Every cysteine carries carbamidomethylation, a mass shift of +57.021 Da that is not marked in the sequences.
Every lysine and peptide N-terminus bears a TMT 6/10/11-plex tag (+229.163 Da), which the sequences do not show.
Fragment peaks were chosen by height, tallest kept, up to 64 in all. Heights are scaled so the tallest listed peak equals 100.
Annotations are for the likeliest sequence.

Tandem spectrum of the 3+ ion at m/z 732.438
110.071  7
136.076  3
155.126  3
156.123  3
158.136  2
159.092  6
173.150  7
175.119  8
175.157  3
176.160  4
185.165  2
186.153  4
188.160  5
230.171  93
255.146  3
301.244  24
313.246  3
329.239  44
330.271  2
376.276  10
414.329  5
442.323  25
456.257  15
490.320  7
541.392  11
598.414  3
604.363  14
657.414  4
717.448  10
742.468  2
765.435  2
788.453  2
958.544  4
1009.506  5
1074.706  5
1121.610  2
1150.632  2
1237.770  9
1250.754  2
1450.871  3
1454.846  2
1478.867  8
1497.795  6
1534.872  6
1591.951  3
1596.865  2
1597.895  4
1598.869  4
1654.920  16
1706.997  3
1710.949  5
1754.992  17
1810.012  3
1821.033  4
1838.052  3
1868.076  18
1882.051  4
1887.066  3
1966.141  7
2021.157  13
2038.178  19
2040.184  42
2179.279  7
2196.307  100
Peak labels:
376.276  y1
490.320  y2
604.363  y3
717.448  y4
1074.706  y5
1237.770  y6
1597.895  y10
1654.920  y11
329.239  b1
442.323  b2
541.392  b3
598.414  b4
742.468  b6
958.544  b8
1121.610  b9
1478.867  b10
1591.951  b11
301.244  a1
414.329  a2
1450.871  a10
136.076  imm. Y
230.171  intact tag
Best match: VIVGGSSEYKINNK, very high, 99%
Modified residues: only the fixed ones | Calculated mass: 2194.2930 Da | Bond coverage: 11 of 13 | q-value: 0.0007 | From protein: Structural maintenance of chromosomes protein 1A (SMC1A, Q14683) | Taxon: Homo sapiens | Neutral mass: 2194.292 Da | Residues whose order the peaks leave open: G5-S6, S7-E8

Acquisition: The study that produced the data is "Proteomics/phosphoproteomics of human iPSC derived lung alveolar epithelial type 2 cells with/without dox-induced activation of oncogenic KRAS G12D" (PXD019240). The sample was obtained from Homo sapiens. Conditions of this sample: strain: iPSC line with NKX2-1 GFP and SFTPC tdTomato reporters; material: iPSC-derived alveolar epithelial type 2 cells; genotype: doxycycline-inducible KRAS G12D in AAVS1; extract: whole proteome; tmt mix: doxycycline vs vehicle. Digestion was done with trypsin. The peptides were measured on Q Exactive HF-X. These are deconvoluted peaks, so an ion of higher charge, the precursor included, can appear at its 1+ m/z.